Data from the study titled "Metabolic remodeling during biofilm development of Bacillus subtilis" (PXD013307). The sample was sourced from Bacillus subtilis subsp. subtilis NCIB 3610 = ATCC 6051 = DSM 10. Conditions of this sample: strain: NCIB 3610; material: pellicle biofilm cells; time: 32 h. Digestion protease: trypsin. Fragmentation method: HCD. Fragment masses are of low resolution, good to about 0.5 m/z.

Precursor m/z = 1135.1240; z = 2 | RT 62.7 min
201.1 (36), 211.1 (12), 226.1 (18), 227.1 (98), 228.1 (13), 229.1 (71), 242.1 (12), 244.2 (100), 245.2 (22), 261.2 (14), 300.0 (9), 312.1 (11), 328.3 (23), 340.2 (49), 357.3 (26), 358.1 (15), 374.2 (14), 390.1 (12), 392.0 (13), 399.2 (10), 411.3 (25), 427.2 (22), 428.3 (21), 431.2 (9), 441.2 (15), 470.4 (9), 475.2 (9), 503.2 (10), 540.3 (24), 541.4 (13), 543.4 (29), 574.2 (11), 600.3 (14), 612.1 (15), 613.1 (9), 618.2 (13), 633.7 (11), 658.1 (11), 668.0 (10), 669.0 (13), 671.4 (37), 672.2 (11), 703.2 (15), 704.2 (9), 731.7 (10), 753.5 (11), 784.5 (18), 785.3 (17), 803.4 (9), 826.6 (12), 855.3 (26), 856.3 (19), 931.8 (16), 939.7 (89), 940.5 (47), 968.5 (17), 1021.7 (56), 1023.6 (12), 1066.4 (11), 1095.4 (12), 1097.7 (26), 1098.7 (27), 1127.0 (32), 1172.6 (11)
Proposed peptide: EVYPELAEQLELAIKGELPK, probability 99%
PTMs: none
Elemental formula: C104H169N23O33
Calculated monoisotopic mass: 2268.2253 Da
Cleavages seen: 9 of 19
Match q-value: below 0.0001
Taxon: Bacillus subtilis
Labelled peaks: a2+ (201.1); b2-H2O+ (211.1); y2-H2O+ (226.1); y2-NH3+ (227.1); b2+ (229.1); y2+ (244.2); y3-NH3+ (340.2); y3+ (357.3); b3-H2O+ (374.2); b3+ (392.0); y5+ (543.4); b5-H2O+ (600.3); b5+ (618.2); y6+ (671.4); y6+ 13C (672.2); y7+ or b7-H2O+ (784.5); y15++ (826.6); y17++ (939.7); y9+ (968.5); y10+ (1097.7); parent-NH3++ (1127.0); b10+ (1172.6)